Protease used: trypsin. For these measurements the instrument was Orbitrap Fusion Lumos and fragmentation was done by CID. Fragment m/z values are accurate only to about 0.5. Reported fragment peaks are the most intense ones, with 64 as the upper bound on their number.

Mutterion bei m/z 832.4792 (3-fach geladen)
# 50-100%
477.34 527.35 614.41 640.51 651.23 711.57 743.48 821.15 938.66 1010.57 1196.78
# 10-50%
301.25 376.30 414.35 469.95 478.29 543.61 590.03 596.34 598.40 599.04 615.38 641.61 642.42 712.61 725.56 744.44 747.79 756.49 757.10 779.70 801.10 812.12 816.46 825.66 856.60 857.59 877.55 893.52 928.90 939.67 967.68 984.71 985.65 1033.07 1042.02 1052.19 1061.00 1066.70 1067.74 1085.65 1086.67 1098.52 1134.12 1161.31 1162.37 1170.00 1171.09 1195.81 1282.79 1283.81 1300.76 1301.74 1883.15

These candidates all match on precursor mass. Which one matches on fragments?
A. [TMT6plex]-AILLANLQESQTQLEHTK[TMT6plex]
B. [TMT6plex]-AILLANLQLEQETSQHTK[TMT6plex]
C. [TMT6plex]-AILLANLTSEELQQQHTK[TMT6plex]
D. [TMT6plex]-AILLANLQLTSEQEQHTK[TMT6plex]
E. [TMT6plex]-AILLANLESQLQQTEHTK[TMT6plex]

Option A. The number of matched b and y ions is 25 for A, 17 for B, 16 for C, 17 for D and 19 for E.

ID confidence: secure, 99%
Peak labels: [(301.25, "b1"), (376.30, "y1"), (414.35, "b2"), (469.95, "b7^2"), (477.34, "y2"), (478.29, "y2 M+1"), (527.35, "b3"), (543.61, "y7^2"), (598.40, "b9^2"), (614.41, "y3"), (615.38, "y3 M+1"), (640.51, "b4"), (651.23, "y9^2"), (711.57, "b5"), (712.61, "b5 M+1"), (743.48, "y4"), (744.44, "y4 M+1"), (756.49, "b12^2"), (779.70, "y11^2"), (825.66, "b6"), (856.60, "y5"), (857.59, "y5 M+1"), (928.90, "y14^2"), (938.66, "b7"), (984.71, "y6"), (1042.02, "y16^2"), (1061.00, "b17^2"), (1066.70, "b8"), (1085.65, "y7"), (1086.67, "y7 M+1"), (1098.52, "y17^2"), (1195.81, "b9"), (1282.79, "b10"), (1300.76, "y9"), (1301.74, "y9 M+1")]